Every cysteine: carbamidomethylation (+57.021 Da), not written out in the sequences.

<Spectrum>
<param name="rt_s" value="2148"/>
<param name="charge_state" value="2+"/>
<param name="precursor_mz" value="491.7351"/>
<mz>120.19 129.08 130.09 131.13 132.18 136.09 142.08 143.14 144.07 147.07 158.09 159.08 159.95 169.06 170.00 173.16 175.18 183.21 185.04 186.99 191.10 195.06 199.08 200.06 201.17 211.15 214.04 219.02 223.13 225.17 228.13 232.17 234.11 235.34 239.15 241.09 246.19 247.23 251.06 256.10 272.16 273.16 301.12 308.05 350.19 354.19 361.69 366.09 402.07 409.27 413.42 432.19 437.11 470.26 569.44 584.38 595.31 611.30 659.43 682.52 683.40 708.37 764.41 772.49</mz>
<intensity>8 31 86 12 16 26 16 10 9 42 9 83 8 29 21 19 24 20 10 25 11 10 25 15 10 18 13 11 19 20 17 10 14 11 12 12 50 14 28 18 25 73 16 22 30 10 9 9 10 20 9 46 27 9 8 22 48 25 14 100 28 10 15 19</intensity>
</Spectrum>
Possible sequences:
#1 NWSYGEVK (99%)
Calculated monoisotopic mass: 981.4556 Da
Species: Mycolicibacterium smegmatis
Neutral mass: 981.456 Da
Order not fixed by the main ion series: N1-W2, G5-E6
Annotation: y1-H2O (129.08), y1-NH3 (130.09), imm Y (136.09), y1 (147.07), imm W (159.08), y2-H2O (228.13), y2 (246.19), a2 (273.16), b2 (301.12), y4 (432.19), y5 (595.31), y6 (682.52), y6 iso1 (683.40)

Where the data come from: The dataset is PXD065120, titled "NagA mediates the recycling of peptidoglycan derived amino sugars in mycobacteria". The biological material was derived from Mycolicibacterium smegmatis. Sample details: material: whole cells; medium: Middlebrook 7H9; time: mid-exponential phase (OD600 0.8); genotype: wild type. The protein sample was treated with trypsin for digestion. MS used: Orbitrap Fusion. Fragments were measured at unit resolution, so match them within 0.5 m/z.